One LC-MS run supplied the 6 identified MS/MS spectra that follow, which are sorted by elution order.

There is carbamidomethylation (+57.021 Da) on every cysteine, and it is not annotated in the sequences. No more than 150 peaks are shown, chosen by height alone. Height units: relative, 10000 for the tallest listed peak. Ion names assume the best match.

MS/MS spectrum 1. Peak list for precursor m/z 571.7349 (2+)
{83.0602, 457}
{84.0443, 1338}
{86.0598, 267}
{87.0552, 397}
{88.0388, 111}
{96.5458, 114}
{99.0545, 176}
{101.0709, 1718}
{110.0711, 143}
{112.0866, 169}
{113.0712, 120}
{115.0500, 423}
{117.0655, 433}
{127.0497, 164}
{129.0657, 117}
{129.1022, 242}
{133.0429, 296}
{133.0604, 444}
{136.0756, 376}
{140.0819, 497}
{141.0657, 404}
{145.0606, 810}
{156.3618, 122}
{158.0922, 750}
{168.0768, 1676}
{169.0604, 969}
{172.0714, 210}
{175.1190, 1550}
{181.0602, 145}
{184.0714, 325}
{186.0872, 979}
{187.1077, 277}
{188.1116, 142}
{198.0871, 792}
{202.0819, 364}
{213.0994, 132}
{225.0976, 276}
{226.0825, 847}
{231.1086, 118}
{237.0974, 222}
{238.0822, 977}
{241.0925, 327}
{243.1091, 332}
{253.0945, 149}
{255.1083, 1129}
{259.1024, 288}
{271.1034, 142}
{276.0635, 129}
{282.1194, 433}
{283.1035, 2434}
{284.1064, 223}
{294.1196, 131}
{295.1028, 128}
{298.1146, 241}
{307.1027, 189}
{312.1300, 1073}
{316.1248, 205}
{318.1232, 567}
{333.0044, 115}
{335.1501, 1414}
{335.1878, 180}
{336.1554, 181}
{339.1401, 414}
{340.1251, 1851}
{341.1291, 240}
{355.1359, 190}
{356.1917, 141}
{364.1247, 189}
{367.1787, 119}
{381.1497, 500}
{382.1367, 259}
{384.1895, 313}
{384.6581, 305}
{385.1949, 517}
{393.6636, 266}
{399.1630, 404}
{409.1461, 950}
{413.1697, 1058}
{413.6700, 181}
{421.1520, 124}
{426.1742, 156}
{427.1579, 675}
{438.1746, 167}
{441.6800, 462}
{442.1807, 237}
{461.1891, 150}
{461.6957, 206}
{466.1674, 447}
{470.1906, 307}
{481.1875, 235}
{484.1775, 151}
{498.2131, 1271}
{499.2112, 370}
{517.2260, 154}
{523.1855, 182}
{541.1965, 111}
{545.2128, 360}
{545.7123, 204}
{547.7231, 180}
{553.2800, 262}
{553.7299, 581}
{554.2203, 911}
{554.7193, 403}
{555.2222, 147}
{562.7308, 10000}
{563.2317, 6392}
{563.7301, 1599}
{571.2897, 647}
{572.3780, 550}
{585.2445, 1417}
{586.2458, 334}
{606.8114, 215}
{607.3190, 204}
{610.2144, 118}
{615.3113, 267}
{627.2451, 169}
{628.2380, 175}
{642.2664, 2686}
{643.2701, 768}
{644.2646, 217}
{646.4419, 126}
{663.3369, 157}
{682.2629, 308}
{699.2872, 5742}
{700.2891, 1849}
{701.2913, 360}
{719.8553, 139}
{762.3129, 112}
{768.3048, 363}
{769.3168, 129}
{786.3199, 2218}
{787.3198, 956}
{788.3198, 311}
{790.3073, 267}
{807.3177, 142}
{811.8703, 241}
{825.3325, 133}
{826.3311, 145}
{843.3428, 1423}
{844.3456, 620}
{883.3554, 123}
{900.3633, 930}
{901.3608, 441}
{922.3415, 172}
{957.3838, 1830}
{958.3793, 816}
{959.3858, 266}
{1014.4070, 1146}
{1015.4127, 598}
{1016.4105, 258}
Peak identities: 175.1190 = y(1); 335.1501 = y(2); 498.2131 = y(3); 585.2445 = y(4); 642.2664 = y(5); 699.2872 = y(6); 786.3199 = y(7); 393.6636 = y(7)^2; 843.3428 = y(8); 900.3633 = y(9); 957.3838 = y(10); 1014.4070 = y(11); 186.0872 = b(2); 243.1091 = b(3); 318.1232 = y(2)-NH3; 481.1875 = y(3)-NH3; 682.2629 = y(6)-NH3; 768.3048 = y(7)-H2O; 384.6581 = y(7)-H2O^2; 825.3325 = y(8)-H2O; 413.1697 = y(8)-H2O^2; 441.6800 = y(9)-H2O^2; 470.1906 = y(10)-H2O^2; 168.0768 = b(2)-H2O; 169.0604 = b(2)-NH3; 225.0976 = b(3)-H2O; 226.0825 = b(3)-NH3; 282.1194 = b(4)-H2O; 283.1035 = b(4)-NH3; 339.1401 = b(5)-H2O; 340.1251 = b(5)-NH3; 426.1742 = b(6)-H2O; 427.1579 = b(6)-NH3; 484.1775 = b(7)-NH3; 541.1965 = b(8)-NH3; 627.2451 = b(9)-H2O; 628.2380 = b(9)-NH3; 790.3073 = b(10)-H2O; 101.0709 = a(1); 158.0922 = a(2); 562.7308 = parent-H2O^2; 87.0552 = int(GG-CO); 115.0500 = int(GG); 117.0655 = int(GS-CO); 127.0497 = int(GS-H2O); 145.0606 = int(GS); 172.0714 = int(GGG); 184.0714 = int(GGS-H2O); 202.0819 = int(GGS); 259.1024 = int(GGGS); 84.0443 = Imm-Q-NH3; 112.0866 = Imm-R-NH3; 133.0429 = Imm-C(cam); 136.0756 = Imm-Y; 284.1064 = b(4)-NH3 13C; 336.1554 = y(2) 13C; 341.1291 = b(5)-NH3 13C; 413.6700 = y(8)-H2O^2 13C; 442.1807 = y(9)-H2O^2 13C; 563.2317 = parent-H2O^2 13C; 563.7301 = parent-H2O^2 13C2; 586.2458 = y(4) 13C; 643.2701 = y(5) 13C; 700.2891 = y(6) 13C; 701.2913 = y(6) 13C2; 787.3198 = y(7) 13C; 788.3198 = y(7) 13C2; 844.3456 = y(8) 13C; 901.3608 = y(9) 13C; 958.3793 = y(10) 13C; 959.3858 = y(10) 13C2; 1015.4127 = y(11) 13C; 1016.4105 = y(11) 13C2
Best hit: QGGGGSGGSYCR (confidence 0.99)

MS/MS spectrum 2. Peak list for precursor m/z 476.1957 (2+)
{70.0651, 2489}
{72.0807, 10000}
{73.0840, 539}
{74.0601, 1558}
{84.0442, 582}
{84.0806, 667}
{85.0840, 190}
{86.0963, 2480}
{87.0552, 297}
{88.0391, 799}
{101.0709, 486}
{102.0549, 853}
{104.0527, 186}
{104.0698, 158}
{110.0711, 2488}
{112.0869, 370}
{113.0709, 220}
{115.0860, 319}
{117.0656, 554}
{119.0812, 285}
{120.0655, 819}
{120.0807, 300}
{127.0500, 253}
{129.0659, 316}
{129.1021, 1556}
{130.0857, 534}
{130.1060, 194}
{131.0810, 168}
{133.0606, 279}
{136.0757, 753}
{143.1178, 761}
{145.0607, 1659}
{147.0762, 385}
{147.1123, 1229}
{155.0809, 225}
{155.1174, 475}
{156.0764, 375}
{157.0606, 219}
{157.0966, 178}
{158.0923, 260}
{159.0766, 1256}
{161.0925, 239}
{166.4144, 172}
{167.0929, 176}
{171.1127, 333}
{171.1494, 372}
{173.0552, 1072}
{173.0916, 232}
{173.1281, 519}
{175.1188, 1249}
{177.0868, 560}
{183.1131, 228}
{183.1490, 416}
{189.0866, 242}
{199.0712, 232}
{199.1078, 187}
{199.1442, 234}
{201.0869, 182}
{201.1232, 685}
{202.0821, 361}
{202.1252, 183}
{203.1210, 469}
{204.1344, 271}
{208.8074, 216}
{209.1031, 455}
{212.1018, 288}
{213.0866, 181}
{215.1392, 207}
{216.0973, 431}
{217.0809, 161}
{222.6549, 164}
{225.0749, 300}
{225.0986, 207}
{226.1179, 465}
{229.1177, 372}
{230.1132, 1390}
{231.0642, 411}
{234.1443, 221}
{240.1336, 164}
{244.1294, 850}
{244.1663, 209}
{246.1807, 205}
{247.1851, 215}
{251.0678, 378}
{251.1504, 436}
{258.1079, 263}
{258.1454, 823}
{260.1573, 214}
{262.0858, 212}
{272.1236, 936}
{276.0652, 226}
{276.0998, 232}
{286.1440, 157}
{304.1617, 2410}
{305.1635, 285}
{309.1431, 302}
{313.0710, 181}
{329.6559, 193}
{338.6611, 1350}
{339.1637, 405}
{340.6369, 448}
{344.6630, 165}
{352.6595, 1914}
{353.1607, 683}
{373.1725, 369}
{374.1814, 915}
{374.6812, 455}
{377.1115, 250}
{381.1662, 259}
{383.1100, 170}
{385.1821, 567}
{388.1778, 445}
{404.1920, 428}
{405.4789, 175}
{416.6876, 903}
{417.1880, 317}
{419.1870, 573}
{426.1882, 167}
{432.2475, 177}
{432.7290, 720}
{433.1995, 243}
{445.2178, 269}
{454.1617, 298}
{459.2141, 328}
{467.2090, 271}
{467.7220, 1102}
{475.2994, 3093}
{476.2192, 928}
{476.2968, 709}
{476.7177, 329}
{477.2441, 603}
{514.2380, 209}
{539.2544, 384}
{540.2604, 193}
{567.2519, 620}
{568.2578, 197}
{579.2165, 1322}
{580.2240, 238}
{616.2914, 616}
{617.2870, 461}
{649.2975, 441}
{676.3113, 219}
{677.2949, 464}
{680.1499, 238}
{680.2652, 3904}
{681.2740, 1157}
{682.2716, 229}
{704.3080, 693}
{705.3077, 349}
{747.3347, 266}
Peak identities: 175.1188 = y(1); 304.1617 = y(2); 419.1870 = y(3); 579.2165 = y(4); 680.2652 = y(5); 340.6369 = y(5)^2; 173.0552 = b(2); 272.1236 = b(3); 373.1725 = b(4); 158.0923 = y(1)-NH3; 381.1662 = y(6)-H2O^2; 88.0391 = a(1); 145.0607 = a(2); 244.1294 = a(3); 240.1336 = int(GVT-H2O); 258.1454 = int(GVT); 377.1115 = int(TCD); 72.0807 = Imm-V; 74.0601 = Imm-T; 84.0442 = Imm-E-H2O; 102.0549 = Imm-E; 112.0869 = Imm-R-NH3; 73.0840 = Imm-V 13C; 305.1635 = y(2) 13C; 580.2240 = y(4) 13C; 681.2740 = y(5) 13C; 682.2716 = y(5) 13C2
Best hit: DGVTCDER (confidence 0.99)

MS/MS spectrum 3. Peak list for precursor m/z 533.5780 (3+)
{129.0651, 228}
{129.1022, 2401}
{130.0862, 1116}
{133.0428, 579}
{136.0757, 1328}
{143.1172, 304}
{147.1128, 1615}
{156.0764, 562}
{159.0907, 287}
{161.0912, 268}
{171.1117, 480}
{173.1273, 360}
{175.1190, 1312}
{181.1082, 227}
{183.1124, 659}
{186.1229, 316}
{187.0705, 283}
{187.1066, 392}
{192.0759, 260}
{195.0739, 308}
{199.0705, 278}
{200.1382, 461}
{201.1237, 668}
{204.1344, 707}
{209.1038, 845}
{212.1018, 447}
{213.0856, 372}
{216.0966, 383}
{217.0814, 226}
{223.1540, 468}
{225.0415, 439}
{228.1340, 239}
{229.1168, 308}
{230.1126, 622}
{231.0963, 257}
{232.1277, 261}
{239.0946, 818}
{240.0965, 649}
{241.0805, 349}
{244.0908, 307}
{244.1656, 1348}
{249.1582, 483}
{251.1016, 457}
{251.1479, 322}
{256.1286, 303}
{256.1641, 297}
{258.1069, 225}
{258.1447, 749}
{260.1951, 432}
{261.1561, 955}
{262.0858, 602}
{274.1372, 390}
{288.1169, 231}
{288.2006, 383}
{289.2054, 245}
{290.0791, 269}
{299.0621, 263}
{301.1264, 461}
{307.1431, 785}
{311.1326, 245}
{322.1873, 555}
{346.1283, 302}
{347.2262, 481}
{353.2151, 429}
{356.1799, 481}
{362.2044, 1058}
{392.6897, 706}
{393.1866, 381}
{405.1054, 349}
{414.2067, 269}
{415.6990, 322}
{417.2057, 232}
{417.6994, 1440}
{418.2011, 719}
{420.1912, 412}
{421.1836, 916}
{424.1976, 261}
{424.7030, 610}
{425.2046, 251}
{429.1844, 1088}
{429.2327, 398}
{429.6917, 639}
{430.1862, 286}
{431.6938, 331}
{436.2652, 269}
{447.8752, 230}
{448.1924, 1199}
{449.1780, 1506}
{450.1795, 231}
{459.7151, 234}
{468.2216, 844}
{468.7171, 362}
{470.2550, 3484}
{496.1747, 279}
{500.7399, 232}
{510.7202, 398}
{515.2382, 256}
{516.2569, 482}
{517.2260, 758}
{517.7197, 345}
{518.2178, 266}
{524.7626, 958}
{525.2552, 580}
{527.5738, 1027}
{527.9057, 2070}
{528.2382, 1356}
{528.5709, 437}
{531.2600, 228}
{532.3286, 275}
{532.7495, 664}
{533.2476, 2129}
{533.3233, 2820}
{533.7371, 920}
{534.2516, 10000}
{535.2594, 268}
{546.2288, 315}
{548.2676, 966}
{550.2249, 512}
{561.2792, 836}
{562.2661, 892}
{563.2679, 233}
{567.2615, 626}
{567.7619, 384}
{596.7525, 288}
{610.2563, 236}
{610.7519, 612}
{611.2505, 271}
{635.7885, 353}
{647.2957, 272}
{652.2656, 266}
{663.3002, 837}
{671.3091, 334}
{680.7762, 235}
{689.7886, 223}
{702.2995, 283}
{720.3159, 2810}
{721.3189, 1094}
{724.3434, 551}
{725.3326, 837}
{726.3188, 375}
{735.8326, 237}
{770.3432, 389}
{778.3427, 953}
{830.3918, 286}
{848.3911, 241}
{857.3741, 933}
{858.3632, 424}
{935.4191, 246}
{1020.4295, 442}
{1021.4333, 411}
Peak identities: 147.1128 = y(1); 204.1344 = y(2); 261.1561 = y(3); 362.2044 = y(4); 548.2676 = y(6); 663.3002 = y(7); 720.3159 = y(8); 857.3741 = y(9); 429.1844 = y(9)^2; 1020.4295 = y(10); 510.7202 = y(10)^2; 567.2615 = y(11)^2; 635.7885 = y(12)^2; 424.1976 = y(12)^3; 671.3091 = y(13)^2; 447.8752 = y(13)^3; 735.8326 = y(14)^2; 258.1069 = b(2); 468.7171 = b(8)^2; 129.1022 = y(1)-H2O; 130.0862 = y(1)-NH3; 186.1229 = y(2)-H2O; 187.1066 = y(2)-NH3; 702.2995 = y(8)-H2O; 420.1912 = y(9)-H2O^2; 241.0805 = b(2)-NH3; 311.1326 = b(3)-H2O; 448.1924 = b(4)-H2O; 449.1780 = b(4)-NH3; 561.2792 = b(5)-H2O; 562.2661 = b(5)-NH3; 724.3434 = b(6)-H2O; 725.3326 = b(6)-NH3; 431.6938 = b(7)-NH3^2; 459.7151 = b(8)-H2O^2; 517.2260 = b(9)-H2O^2; 517.7197 = b(9)-NH3^2; 546.2288 = b(10)-NH3^2; 610.2563 = b(11)-H2O^2; 610.7519 = b(11)-NH3^2; 689.7886 = b(13)-NH3^2; 230.1126 = a(2); 527.5738 = parent-H2O^3; 527.9057 = parent-NH3^3; 181.1082 = int(AH-CO); 187.0705 = int(GE); 209.1038 = int(AH); 213.0856 = int(ET-H2O); 216.0966 = int(TGG); 223.1540 = int(HI-CO); 231.0963 = int(ET); 251.1479 = int(HI); 288.1169 = int(GET); 322.1873 = int(AHI); 136.0757 = Imm-Y; 450.1795 = b(4)-NH3 13C; 518.2178 = b(9)-NH3^2 13C; 528.2382 = parent-NH3^3 13C; 528.5709 = parent-NH3^3 13C2; 563.2679 = b(5)-NH3 13C; 567.7619 = y(11)^2 13C; 611.2505 = b(11)-NH3^2 13C; 721.3189 = y(8) 13C; 1021.4333 = y(10) 13C
Best hit: QEAHIYHGDGETGGK (confidence 0.99)

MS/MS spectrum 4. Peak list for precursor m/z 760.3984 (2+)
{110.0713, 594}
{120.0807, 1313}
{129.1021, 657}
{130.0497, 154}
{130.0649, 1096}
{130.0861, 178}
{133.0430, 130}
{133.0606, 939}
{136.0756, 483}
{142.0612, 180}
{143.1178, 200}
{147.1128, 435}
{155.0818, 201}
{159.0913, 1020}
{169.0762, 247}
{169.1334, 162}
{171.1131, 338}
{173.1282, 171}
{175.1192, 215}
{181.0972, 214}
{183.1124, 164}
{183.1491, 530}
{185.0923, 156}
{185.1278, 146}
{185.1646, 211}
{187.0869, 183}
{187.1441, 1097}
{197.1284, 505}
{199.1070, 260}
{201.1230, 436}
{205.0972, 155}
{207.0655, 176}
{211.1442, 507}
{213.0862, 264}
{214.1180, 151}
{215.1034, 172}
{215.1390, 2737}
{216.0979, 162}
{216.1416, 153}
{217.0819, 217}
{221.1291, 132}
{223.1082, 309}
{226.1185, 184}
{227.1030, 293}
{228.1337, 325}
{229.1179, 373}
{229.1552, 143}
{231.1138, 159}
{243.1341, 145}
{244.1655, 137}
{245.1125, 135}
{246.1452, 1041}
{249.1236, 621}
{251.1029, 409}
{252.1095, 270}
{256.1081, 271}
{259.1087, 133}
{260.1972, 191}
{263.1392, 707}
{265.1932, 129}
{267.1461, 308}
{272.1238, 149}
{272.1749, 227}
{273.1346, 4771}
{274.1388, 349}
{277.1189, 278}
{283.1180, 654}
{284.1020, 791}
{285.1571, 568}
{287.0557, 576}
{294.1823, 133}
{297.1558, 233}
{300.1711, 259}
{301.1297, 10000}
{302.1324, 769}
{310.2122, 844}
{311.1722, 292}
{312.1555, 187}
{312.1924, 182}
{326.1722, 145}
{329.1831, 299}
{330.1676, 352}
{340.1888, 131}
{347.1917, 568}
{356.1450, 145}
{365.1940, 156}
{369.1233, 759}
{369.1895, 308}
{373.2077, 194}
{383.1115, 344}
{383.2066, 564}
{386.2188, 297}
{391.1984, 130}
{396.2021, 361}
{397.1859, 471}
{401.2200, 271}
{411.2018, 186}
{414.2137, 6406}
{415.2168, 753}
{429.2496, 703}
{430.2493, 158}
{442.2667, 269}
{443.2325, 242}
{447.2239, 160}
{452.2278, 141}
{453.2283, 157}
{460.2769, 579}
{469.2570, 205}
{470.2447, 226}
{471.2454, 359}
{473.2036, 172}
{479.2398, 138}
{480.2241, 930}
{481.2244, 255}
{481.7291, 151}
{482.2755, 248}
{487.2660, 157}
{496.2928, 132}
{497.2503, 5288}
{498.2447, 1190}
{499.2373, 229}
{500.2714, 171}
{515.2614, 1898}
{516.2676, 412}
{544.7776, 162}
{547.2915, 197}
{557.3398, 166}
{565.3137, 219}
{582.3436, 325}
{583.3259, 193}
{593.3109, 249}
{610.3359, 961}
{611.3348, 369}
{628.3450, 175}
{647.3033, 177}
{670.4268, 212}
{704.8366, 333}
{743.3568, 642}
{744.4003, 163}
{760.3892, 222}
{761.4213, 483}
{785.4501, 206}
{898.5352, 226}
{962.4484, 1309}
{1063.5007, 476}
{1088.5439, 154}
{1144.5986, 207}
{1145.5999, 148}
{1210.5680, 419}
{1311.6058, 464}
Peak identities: 147.1128 = y(1); 429.2496 = y(4); 557.3398 = y(5); 670.4268 = y(6); 785.4501 = y(7); 898.5352 = y(8); 1144.5986 = y(10); 277.1189 = b(2); 129.1021 = y(1)-H2O; 130.0861 = y(1)-NH3; 259.1087 = b(2)-H2O; 473.2036 = b(4)-H2O; 249.1236 = a(2); 120.0807 = Imm-F; 430.2493 = y(4) 13C; 1145.5999 = y(10) 13C
Best hit: EFVDMLDLKPGQK (confidence 0.90)

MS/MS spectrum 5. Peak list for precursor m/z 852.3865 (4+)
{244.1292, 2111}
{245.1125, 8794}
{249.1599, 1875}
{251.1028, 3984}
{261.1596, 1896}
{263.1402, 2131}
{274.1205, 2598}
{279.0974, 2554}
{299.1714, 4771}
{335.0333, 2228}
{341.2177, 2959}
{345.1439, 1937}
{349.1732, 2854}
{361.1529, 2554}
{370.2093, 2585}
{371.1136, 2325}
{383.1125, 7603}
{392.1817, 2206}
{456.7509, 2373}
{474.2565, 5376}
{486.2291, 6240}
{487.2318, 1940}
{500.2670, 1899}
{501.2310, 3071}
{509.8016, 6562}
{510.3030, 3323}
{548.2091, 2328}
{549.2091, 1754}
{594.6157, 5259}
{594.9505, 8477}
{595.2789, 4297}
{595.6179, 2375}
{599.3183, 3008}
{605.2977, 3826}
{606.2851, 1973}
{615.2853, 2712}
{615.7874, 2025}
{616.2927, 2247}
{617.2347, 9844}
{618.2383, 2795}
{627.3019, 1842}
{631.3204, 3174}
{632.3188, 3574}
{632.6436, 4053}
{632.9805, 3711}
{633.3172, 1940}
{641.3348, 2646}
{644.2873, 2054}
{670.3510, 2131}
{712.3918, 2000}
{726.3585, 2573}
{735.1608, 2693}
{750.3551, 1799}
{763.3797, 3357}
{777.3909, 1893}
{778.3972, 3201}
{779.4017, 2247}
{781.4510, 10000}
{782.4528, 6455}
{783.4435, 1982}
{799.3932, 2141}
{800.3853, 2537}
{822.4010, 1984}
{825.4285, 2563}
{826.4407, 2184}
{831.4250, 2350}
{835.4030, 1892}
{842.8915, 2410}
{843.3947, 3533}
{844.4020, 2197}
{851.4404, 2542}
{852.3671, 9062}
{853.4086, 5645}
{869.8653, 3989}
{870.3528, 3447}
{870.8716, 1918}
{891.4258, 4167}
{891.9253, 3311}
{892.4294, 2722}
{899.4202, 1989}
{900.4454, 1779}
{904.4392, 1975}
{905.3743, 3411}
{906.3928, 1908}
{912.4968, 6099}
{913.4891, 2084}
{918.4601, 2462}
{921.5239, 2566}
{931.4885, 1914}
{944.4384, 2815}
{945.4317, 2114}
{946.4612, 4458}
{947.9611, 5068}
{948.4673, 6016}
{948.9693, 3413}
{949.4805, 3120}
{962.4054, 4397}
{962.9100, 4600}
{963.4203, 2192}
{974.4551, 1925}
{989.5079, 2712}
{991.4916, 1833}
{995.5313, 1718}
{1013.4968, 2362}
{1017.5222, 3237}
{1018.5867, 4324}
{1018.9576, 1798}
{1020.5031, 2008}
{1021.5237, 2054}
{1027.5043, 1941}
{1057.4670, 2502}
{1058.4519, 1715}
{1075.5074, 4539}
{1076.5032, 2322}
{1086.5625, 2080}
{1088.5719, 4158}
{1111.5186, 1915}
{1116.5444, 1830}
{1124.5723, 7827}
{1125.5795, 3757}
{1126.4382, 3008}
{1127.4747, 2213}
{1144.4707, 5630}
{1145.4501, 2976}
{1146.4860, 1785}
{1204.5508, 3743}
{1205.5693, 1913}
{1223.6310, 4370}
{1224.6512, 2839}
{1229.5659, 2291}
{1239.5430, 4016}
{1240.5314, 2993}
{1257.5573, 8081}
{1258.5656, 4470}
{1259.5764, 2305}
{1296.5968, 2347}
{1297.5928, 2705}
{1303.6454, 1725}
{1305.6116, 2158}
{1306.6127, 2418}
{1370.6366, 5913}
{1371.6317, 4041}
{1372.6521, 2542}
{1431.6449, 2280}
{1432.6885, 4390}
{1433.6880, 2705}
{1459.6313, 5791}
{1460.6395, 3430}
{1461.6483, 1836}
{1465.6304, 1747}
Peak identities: 349.1732 = y(3); 486.2291 = y(4); 599.3183 = y(5); 670.3510 = y(6); 799.3932 = y(7); 946.4612 = y(8); 1075.5074 = y(9); 1204.5508 = y(10); 1305.6116 = y(11); 1465.6304 = y(12); 869.8653 = y(15)^2; 905.3743 = y(16)^2; 962.4054 = y(17)^2; 1018.9576 = y(18)^2; 261.1596 = b(2); 644.2873 = b(5); 1144.4707 = b(11); 1257.5573 = b(12); 1370.6366 = b(13); 244.1292 = y(2)-H2O; 245.1125 = y(2)-NH3; 1239.5430 = b(12)-H2O; 616.2927 = a(5); 1229.5659 = a(12); 299.1714 = int(INA); 341.2177 = int(LIN); 487.2318 = y(4) 13C; 962.9100 = y(17)^2 13C; 963.4203 = y(17)^2 13C2; 1076.5032 = y(9) 13C; 1258.5656 = b(12) 13C; 1259.5764 = b(12) 13C2; 1306.6127 = y(11) 13C; 1371.6317 = b(13) 13C
Best hit: FLMDHPGGSDSILINAGTDCTEEFEAIHSDK (confidence 0.99)

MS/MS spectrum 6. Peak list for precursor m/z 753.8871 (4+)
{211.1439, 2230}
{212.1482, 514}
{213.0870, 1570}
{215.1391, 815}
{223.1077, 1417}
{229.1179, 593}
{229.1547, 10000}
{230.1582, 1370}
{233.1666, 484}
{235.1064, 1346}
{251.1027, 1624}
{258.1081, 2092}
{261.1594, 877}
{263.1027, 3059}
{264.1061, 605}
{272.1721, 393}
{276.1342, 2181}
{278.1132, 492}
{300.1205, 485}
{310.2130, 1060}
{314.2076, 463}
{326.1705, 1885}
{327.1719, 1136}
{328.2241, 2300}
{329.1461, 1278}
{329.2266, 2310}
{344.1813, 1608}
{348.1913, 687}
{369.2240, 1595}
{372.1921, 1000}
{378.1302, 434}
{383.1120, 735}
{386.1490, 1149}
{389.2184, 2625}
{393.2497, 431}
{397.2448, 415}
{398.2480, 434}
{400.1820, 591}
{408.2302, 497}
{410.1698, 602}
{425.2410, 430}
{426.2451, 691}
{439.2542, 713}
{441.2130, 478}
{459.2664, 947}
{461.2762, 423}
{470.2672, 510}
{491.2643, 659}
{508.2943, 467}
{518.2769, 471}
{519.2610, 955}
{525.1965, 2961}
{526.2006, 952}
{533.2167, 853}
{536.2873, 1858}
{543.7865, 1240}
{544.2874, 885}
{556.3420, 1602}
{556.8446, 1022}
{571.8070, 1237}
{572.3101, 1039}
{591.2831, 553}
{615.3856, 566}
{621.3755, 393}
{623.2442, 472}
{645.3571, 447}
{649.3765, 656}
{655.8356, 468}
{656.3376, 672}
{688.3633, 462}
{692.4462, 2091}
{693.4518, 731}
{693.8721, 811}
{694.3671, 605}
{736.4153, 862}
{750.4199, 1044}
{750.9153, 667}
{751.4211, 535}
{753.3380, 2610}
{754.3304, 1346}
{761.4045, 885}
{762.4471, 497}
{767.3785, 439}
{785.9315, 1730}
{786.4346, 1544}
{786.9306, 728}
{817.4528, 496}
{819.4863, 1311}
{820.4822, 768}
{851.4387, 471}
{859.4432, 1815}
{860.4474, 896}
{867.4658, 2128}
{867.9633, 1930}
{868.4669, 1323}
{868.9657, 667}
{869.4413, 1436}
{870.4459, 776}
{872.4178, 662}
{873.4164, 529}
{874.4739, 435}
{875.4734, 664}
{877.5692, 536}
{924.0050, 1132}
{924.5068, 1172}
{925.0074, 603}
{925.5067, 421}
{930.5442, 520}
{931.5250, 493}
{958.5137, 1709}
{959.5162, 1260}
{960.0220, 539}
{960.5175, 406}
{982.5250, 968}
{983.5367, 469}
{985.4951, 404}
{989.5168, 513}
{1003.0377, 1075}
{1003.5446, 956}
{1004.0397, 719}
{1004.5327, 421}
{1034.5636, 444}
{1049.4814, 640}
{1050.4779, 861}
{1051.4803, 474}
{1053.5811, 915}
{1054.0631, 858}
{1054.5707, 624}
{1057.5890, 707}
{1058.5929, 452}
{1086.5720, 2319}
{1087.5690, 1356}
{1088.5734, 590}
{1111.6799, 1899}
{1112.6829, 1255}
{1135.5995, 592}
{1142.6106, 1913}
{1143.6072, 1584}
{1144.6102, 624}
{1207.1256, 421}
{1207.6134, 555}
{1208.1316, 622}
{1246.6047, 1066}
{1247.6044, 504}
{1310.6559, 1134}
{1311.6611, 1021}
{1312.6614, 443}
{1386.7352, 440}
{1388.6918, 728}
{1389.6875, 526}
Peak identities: 272.1721 = y(2); 369.2240 = y(3); 692.4462 = y(6); 877.5692 = y(8); 1111.6799 = y(10); 556.3420 = y(10)^2; 1386.7352 = y(12); 693.8721 = y(12)^2; 750.4199 = y(13)^2; 785.9315 = y(14)^2; 867.4658 = y(15)^2; 924.0050 = y(16)^2; 1003.0377 = y(18)^2; 1207.1256 = y(22)^2; 258.1081 = b(3); 329.1461 = b(4); 400.1820 = b(5); 556.8446 = y(10)^2 13C; 693.4518 = y(6) 13C; 750.9153 = y(13)^2 13C; 751.4211 = y(13)^2 13C2; 786.4346 = y(14)^2 13C; 786.9306 = y(14)^2 13C2; 867.9633 = y(15)^2 13C; 868.4669 = y(15)^2 13C2; 868.9657 = y(15)^2 13C3; 924.5068 = y(16)^2 13C; 925.0074 = y(16)^2 13C2; 925.5067 = y(16)^2 13C3; 1003.5446 = y(18)^2 13C; 1004.0397 = y(18)^2 13C2; 1004.5327 = y(18)^2 13C3; 1112.6829 = y(10) 13C
Best hit: DAAAASLGSYTSALYALCDPHGKPILPPR (confidence 0.99)

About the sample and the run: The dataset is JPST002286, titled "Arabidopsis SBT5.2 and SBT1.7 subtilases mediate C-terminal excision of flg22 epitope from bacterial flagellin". The study sought Arabidopsis apoplastic proteases that cleave bacterial flagellin at the C-terminus of the flg22 epitope. Proteins secreted into submerged culture medium were separated by native two-dimensional electrophoresis, active gel pieces were found with a fluorescence-quenching substrate and identified by in-gel digestion proteomics. Flagellin digests made with medium from wild-type and subtilase mutant plants were compared, and the leaf apoplast proteome was compared with the submerged culture medium proteome. Apoplastic fluid or o-chlorophenol-extracted culture medium proteins (or gel pieces) reduced with TCEP, alkylated, Lys-C/trypsin digested, C18 desalted; flagellin digests extracted without trypsin. Nano-LC C18, Q Exactive DDA, HCD top10. Sample conditions: organism: Arabidopsis thaliana; strain: Columbia; material: leaf apoplastic fluid; genotype: wild type; extract: Lys-C/trypsin digest. Proteins were cut into peptides with trypsin. Fragment spectra were generated by HCD and measured on Q Exactive.